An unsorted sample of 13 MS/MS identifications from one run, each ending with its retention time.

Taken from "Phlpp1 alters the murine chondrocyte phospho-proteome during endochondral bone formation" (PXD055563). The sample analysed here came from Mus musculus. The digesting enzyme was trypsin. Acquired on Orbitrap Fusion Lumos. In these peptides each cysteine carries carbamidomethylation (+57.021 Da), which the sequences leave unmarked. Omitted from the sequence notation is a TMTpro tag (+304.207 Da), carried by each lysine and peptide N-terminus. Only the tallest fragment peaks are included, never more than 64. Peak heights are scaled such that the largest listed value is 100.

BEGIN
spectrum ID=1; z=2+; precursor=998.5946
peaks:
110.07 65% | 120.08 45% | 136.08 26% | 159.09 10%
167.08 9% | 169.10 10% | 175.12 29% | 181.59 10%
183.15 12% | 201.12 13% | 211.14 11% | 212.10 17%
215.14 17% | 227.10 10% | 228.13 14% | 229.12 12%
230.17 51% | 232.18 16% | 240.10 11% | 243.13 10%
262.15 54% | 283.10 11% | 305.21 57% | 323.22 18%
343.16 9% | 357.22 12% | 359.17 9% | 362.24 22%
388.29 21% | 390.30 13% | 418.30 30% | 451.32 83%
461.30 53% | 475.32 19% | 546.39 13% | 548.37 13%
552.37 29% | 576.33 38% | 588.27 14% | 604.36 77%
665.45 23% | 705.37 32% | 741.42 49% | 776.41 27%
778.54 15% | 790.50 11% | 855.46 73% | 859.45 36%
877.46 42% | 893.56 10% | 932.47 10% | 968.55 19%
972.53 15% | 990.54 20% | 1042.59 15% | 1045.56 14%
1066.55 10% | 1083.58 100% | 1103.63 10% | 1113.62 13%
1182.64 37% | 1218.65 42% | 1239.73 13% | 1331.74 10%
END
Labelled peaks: 451.32 is y1 +K | 552.37 is y2 +T | 665.45 is y3 +L | 778.54 is y4 +I | 893.56 is y5 +D | 362.24 is b1 +G | 461.30 is b2 +V | 576.33 is b3 +D | 705.37 is b4 +E | 776.41 is b5 +A | 877.46 is b6 +T | 990.54 is b7 +I | 1103.63 is b8 +I | 1218.65 is b9 +D | 1331.74 is b10 +I | 859.45 is b6-H2O | 972.53 is b7-H2O | 305.21 is tag ion
Rank 1: GVDEATIIDILTK
Match probability: 0.99
Other contenders: none
Elution time: 123.5 minutes

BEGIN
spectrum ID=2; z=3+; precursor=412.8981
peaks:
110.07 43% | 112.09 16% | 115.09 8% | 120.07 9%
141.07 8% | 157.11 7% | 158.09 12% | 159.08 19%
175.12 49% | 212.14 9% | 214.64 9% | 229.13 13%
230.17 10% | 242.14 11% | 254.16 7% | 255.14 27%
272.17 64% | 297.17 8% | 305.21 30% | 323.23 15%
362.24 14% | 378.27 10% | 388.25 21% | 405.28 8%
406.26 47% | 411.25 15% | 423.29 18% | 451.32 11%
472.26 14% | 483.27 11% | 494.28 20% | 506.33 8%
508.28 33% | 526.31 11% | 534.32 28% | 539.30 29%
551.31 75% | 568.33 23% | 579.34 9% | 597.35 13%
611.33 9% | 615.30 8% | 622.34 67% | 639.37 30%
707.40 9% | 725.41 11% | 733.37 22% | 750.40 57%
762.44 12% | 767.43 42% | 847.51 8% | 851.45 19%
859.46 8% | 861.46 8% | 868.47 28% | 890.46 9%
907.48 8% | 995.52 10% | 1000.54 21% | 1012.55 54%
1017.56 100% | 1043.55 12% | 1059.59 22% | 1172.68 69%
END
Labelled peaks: 175.12 is y1 +R | 272.17 is y2 +P | 214.64 is y3 2+ +R | 406.26 is b1 +T | 534.32 is b2 +Q | 157.11 is y1-H2O | 158.09 is y1-NH3 | 254.16 is y2-H2O | 255.14 is y2-NH3 | 411.25 is y3-NH3 | 568.33 is y5-CH4SO | 615.30 is y5-NH3 | 639.37 is y6-CH4SO | 767.43 is y7-CH4SO | 378.27 is a1 | 506.33 is a2 | 112.09 is Imm-R-NH3 | 305.21 is tag ion
Rank 1: TQAGM[Oxidation]RPR
Match probability: 0.99
Other contenders: none
Elution time: 15.4 minutes

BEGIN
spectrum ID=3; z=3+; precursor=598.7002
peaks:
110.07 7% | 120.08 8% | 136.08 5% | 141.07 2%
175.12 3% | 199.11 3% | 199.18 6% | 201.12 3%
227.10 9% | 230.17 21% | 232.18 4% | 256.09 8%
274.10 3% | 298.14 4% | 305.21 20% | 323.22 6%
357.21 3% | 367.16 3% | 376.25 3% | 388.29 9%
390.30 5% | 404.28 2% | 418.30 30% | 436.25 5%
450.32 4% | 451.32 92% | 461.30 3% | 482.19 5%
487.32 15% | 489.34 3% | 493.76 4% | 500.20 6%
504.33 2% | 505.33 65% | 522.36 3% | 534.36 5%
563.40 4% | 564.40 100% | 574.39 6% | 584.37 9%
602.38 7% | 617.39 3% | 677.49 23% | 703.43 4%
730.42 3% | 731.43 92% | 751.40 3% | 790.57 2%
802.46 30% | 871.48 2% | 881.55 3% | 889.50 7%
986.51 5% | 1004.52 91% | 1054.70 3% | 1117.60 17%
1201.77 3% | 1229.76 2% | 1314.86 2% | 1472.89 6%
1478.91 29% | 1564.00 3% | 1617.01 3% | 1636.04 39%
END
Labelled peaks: 451.32 is y1 +K | 564.40 is y2 +I | 677.49 is y3 +I | 790.57 is y4 +L | 418.30 is b1 +L | 505.33 is b2 +S | 602.38 is b3 +P | 731.43 is b4 +E | 802.46 is b5 +A | 889.50 is b6 +S | 1004.52 is b7 +D | 1117.60 is b8 +L | 487.32 is b2-H2O | 584.37 is b3-H2O | 871.48 is b6-H2O | 986.51 is b7-H2O | 390.30 is a1 | 574.39 is a3 | 703.43 is a4 | 199.11 is internal-PE-CO | 227.10 is internal-PE | 256.09 is internal-ASD-H2O | 274.10 is internal-ASD | 298.14 is internal-PEA | 500.20 is internal-PEASD | 305.21 is tag ion
Rank 1: LSPEASDLIIK
Match probability: 0.99
Other contenders: none
Elution time: 97.6 minutes

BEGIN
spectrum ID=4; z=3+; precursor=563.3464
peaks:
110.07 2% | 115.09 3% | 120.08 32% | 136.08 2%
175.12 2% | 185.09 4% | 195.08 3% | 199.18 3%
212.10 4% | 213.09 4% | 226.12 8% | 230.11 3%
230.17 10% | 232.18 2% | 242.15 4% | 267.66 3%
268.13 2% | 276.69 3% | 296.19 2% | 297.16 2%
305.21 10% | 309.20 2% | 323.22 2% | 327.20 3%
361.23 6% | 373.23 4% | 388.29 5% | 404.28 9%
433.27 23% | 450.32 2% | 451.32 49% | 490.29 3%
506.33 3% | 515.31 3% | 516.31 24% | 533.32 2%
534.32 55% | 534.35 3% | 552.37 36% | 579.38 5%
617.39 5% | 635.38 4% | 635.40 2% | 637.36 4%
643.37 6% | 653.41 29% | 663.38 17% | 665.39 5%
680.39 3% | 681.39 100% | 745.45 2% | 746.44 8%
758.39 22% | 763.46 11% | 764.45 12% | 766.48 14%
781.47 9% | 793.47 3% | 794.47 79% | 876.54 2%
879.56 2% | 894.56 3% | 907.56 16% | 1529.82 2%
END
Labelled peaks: 451.32 is y1 +K | 552.37 is y2 +T | 276.69 is y2 2+ | 653.41 is y3 +T | 781.47 is y4 +Q | 894.56 is y5 +L | 433.27 is b1 +Q | 534.32 is b2 +T | 681.39 is b3 +F | 794.47 is b4 +L | 907.56 is b5 +L | 534.35 is y2-H2O | 635.40 is y3-H2O | 763.46 is y4-H2O | 764.45 is y4-NH3 | 876.54 is y5-H2O | 516.31 is b2-H2O | 663.38 is b3-H2O | 506.33 is a2 | 766.48 is a4 | 879.56 is a5 | 212.10 is internal-QT-H2O | 230.11 is internal-QT | 242.15 is internal-LQ | 120.08 is Imm-F | 305.21 is tag ion
Rank 1: QTFLLQTTK
Match probability: 0.99
Other contenders: none
Elution time: 85.2 minutes

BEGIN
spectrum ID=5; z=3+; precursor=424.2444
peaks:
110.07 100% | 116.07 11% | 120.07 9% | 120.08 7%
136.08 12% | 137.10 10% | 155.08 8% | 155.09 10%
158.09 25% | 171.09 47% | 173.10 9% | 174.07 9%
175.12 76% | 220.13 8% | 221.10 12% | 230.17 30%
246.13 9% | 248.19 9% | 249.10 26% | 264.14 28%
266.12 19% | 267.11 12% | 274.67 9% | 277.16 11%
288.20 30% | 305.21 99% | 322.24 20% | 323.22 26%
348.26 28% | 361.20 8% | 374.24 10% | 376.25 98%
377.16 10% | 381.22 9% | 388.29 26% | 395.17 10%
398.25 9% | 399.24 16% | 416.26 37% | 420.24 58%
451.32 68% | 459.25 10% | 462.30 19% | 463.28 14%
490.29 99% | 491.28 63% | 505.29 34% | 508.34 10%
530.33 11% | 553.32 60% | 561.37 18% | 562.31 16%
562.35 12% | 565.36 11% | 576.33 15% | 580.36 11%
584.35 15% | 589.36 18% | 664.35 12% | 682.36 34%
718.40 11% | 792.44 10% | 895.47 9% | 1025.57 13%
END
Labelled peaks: 175.12 is y1 +R | 288.20 is y2 +L | 416.26 is y3 +Q | 553.32 is y4 +H | 277.16 is y4 2+ | 682.36 is y5 +E | 895.47 is y7 +NV | 376.25 is b1 +A | 490.29 is b2 +N | 589.36 is b3 +V | 718.40 is b4 +E | 158.09 is y1-NH3 | 398.25 is y3-H2O | 399.24 is y3-NH3 | 664.35 is y5-H2O | 348.26 is a1 | 462.30 is a2 | 561.37 is a3 | 249.10 is internal-EH-H2O | 266.12 is internal-HQ | 267.11 is internal-EH | 377.16 is internal-EHQ-H2O | 395.17 is internal-EHQ | 110.07 is Imm-H | 305.21 is tag ion
Rank 1: ANVEHQLR
Match probability: 0.99
Other contenders: none
Elution time: 32.9 minutes

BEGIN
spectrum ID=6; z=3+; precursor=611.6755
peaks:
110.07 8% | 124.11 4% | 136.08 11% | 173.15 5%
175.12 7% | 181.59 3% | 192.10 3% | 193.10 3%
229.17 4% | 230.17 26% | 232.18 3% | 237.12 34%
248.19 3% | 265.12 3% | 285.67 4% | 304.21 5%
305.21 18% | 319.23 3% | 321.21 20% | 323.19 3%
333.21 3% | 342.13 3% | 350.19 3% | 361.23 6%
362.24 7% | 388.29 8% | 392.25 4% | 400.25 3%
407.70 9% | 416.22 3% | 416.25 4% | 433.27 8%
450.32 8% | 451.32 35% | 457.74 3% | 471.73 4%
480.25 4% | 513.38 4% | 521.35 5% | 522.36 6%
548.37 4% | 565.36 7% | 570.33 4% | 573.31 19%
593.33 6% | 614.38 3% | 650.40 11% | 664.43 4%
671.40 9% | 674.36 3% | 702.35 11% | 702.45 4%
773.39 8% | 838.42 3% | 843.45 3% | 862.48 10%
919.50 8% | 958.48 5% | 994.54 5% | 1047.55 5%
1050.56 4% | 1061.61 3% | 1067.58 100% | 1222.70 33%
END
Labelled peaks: 451.32 is y1 +K | 565.36 is y2 +N | 664.43 is y3 +V | 433.27 is b1 +Q | 570.33 is b2 +H | 285.67 is b2 2+ | 350.19 is b3 2+ +E | 407.70 is b4 2+ +D | 471.73 is b5 2+ +Q | 110.07 is Imm-H | 305.21 is tag ion
Rank 1: QHEDQQVVNK
Match probability: 0.99
Other contenders: none
Elution time: 36.9 minutes

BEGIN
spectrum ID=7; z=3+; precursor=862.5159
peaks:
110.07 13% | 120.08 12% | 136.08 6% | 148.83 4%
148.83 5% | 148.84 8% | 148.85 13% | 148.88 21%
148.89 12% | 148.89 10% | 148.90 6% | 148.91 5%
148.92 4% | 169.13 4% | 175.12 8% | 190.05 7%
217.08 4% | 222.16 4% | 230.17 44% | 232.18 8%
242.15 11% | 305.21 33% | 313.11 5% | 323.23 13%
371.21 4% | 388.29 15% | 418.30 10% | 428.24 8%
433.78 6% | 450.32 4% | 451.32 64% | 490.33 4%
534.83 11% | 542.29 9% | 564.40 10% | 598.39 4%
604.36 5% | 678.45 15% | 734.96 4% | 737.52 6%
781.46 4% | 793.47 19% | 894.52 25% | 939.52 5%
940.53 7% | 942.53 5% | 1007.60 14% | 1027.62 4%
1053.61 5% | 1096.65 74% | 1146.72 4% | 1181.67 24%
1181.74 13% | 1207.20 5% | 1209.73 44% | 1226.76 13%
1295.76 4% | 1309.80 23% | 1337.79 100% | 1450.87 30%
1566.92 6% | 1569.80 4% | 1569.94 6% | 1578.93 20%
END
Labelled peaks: 451.32 is y1 +K | 564.40 is y2 +L | 678.45 is y3 +N | 793.47 is y4 +D | 894.52 is y5 +T | 1007.60 is y6 +L | 737.52 is b1 +K | 433.78 is b2 2+ +E | 1096.65 is b4 +TE | 1209.73 is b5 +L | 1337.79 is b6 +Q | 1450.87 is b7 +L | 1578.93 is b8 +Q | 781.46 is b8-NH3 2+ | 1181.74 is a5 | 1309.80 is a6 | 217.08 is internal-TD | 242.15 is internal-LQ | 305.21 is tag ion
Rank 1: KETELQLQLTDNLK
Match probability: 0.99
Other contenders: none
Elution time: 91.3 minutes

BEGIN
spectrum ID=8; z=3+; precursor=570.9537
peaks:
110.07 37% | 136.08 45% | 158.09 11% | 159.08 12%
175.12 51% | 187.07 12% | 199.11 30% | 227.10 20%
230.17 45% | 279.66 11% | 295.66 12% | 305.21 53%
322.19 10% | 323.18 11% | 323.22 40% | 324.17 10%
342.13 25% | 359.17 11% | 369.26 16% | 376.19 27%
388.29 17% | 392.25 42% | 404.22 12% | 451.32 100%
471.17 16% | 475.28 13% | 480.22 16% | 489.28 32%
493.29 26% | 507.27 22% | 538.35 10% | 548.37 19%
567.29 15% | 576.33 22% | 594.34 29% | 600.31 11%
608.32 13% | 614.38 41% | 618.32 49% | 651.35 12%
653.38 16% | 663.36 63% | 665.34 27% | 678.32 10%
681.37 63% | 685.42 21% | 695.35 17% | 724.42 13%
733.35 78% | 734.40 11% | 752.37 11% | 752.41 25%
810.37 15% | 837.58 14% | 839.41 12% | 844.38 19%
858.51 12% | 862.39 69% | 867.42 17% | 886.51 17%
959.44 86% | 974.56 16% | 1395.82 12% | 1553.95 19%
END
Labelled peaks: 175.12 is y1 +R | 376.19 is y3 +SN | 489.28 is y4 +I | 618.32 is y5 +E | 733.35 is y6 +D | 862.39 is y7 +E | 959.44 is y8 +P | 480.22 is y8 2+ | 392.25 is b1 +S | 493.29 is b2 +T | 594.34 is b3 +T | 681.37 is b4 +S | 752.41 is b5 +A | 158.09 is y1-NH3 | 359.17 is y3-NH3 | 600.31 is y5-H2O | 844.38 is y7-H2O | 475.28 is b2-H2O | 576.33 is b3-H2O | 663.36 is b4-H2O | 734.40 is b5-H2O | 653.38 is a4 | 724.42 is a5 | 159.08 is internal-SA | 199.11 is internal-PE-CO | 227.10 is internal-PE | 342.13 is internal-PED | 471.17 is internal-PEDE | 305.21 is tag ion
Rank 1: STTSAPEDEISNR
Match probability: 0.99
Other contenders: none
Elution time: 42.0 minutes

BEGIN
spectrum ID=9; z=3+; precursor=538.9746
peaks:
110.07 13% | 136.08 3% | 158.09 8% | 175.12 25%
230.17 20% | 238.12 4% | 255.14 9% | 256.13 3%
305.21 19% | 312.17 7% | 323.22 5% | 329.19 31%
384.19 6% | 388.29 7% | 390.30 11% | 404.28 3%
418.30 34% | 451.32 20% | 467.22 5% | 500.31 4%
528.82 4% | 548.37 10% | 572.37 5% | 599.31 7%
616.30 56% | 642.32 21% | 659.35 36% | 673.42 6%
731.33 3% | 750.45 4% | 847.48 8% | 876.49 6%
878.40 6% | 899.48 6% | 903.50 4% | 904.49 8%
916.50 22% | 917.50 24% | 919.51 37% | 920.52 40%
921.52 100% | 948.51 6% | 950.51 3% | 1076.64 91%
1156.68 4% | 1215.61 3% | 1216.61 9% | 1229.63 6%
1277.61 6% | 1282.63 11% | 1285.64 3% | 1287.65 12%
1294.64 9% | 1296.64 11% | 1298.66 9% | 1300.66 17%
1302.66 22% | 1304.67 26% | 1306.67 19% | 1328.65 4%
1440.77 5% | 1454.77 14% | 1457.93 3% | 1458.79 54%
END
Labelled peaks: 175.12 is y1 +R | 329.19 is y3 +GP | 616.30 is y6 +GTE | 731.33 is y7 +D | 878.40 is y8 +F | 500.31 is b3 2+ +KFD | 528.82 is b4 2+ +G | 158.09 is y1-NH3 | 255.14 is y2-NH3 | 312.17 is y3-NH3 | 305.21 is tag ion
Rank 1: KFDGTEGPR
Match probability: 0.99
Other contenders: none
Elution time: 45.8 minutes

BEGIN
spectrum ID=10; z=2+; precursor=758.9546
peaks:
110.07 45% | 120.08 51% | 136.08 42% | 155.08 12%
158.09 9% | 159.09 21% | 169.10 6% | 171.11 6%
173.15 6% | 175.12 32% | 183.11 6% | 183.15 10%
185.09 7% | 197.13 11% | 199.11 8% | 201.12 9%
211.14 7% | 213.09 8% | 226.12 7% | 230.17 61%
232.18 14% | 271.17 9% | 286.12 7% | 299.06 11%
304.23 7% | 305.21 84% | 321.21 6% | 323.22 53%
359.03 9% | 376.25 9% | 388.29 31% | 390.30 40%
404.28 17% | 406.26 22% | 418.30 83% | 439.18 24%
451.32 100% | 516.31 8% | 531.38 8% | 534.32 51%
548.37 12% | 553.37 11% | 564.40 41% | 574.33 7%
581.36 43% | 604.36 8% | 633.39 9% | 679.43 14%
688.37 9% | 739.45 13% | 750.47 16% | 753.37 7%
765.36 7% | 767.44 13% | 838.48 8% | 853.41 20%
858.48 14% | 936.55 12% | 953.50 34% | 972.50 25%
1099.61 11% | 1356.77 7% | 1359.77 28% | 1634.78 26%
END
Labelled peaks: 451.32 is y1 +K | 564.40 is y2 +L | 679.43 is y3 +D | 750.47 is y4 +A | 936.55 is y5 +W | 1099.61 is y6 +Y | 418.30 is b1 +L | 581.36 is b2 +Y | 767.44 is b3 +W | 838.48 is b4 +A | 953.50 is b5 +D | 390.30 is a1 | 553.37 is a2 | 739.45 is a3 | 136.08 is Imm-Y | 159.09 is Imm-W | 305.21 is tag ion
Rank 1: LYWADLK
Match probability: 0.99
Other contenders: none
Elution time: 102.5 minutes

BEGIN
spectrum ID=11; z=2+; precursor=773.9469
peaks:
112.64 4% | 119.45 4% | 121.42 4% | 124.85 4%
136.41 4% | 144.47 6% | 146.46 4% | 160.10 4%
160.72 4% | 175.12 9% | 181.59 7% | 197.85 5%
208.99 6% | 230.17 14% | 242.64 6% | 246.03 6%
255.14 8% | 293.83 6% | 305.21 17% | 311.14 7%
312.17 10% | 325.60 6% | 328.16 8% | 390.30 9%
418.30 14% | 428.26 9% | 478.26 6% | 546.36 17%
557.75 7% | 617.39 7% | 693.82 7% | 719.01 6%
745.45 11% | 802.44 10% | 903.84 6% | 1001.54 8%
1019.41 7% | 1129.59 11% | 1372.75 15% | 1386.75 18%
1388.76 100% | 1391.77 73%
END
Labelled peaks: 175.12 is y1 +R | 428.26 is y4 +VGP | 802.44 is y8 | 1001.54 is y10 +AQ | 1129.59 is y11 +Q | 418.30 is b1 +L | 546.36 is b2 +Q | 617.39 is b3 +A | 745.45 is b4 +Q | 255.14 is y2-NH3 | 312.17 is y3-NH3 | 390.30 is a1 | 328.16 is internal-QAQ | 305.21 is tag ion
Rank 1: LQAQSLSSVGPR
Match probability: 0.99
Other contenders: none
Elution time: 65.2 minutes

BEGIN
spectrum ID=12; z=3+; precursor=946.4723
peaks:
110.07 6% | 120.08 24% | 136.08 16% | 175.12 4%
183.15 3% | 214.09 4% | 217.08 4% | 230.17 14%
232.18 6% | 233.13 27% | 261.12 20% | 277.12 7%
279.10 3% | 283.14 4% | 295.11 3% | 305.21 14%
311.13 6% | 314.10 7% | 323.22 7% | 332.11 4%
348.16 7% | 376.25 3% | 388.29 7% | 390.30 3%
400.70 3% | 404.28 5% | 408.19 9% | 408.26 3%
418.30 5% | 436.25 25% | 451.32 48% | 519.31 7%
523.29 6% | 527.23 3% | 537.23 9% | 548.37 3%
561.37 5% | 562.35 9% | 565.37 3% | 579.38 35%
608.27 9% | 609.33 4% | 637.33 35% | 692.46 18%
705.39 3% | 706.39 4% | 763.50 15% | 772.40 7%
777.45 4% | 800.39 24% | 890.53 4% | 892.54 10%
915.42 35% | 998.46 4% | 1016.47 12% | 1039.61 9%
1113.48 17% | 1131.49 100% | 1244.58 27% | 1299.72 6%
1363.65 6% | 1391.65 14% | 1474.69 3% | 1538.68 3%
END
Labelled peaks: 451.32 is y1 +K | 579.38 is y2 +Q | 692.46 is y3 +I | 763.50 is y4 +A | 892.54 is y5 +E | 1039.61 is y6 +F | 1299.72 is y8 +PY | 436.25 is b1 +M | 523.29 is b2 +S | 637.33 is b3 +N | 800.39 is b4 +Y | 915.42 is b5 +D | 1016.47 is b6 +T | 1131.49 is b7 +D | 1244.58 is b8 +L | 1391.65 is b9 +F | 1538.68 is b10 +M[Oxidation] | 561.37 is y2-H2O | 562.35 is y2-NH3 | 998.46 is b6-H2O | 1113.48 is b7-H2O | 1474.69 is b10-CH4SO | 408.26 is a1 | 609.33 is a3 | 772.40 is a4 | 1363.65 is a9 | 217.08 is internal-DT | 233.13 is internal-PY-CO | 261.12 is internal-PY | 277.12 is internal-FE | 279.10 is internal-YD | 295.11 is internal-FM[Oxidation] | 314.10 is internal-DTD-H2O | 332.11 is internal-DTD | 348.16 is internal-FEA | 408.19 is internal-LFM[Oxidation] | 537.23 is internal-PYFE | 608.27 is internal-PYFEA | 120.08 is Imm-F | 136.08 is Imm-Y | 305.21 is tag ion
Rank 1: MSNYDTDLFM[Oxidation]PYFEAIQK
Match probability: 0.99
Other contenders: none
Elution time: 117.4 minutes

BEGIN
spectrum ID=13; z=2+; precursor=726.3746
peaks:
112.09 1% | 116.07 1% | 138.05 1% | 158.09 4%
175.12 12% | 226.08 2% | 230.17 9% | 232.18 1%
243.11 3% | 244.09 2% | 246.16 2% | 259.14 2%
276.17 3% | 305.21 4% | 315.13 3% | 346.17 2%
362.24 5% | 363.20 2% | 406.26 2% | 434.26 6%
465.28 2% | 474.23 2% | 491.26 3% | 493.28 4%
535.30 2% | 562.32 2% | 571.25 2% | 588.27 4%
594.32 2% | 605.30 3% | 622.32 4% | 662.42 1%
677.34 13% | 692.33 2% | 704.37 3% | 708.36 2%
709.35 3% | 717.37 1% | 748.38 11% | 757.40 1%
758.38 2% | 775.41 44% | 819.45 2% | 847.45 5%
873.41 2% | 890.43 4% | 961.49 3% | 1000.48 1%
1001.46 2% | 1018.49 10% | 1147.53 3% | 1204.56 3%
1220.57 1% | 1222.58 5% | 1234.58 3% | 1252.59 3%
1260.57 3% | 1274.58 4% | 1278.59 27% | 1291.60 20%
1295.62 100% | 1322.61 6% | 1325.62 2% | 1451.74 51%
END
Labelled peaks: 175.12 is y1 +R | 276.17 is y2 +T | 363.20 is y3 +S | 491.26 is y4 +Q | 605.30 is y5 +N | 704.37 is y6 +V | 775.41 is y7 +A | 890.43 is y8 +D | 1018.49 is y9 +Q | 434.26 is b1 +E | 562.32 is b2 +Q | 677.34 is b3 +D | 748.38 is b4 +A | 847.45 is b5 +V | 961.49 is b6 +N | 158.09 is y1-NH3 | 259.14 is y2-NH3 | 346.17 is y3-NH3 | 474.23 is y4-NH3 | 588.27 is y5-NH3 | 757.40 is y7-H2O | 758.38 is y7-NH3 | 873.41 is y8-NH3 | 1000.48 is y9-H2O | 1001.46 is y9-NH3 | 406.26 is a1 | 819.45 is a5 | 717.37 is precursor-H2O 2+ | 1451.74 is precursor | 315.13 is internal-QDA | 112.09 is Imm-R-NH3 | 305.21 is tag ion
Rank 1: EQDAVNQSTR
Match probability: 0.99
Other contenders: none
Elution time: 27.3 minutes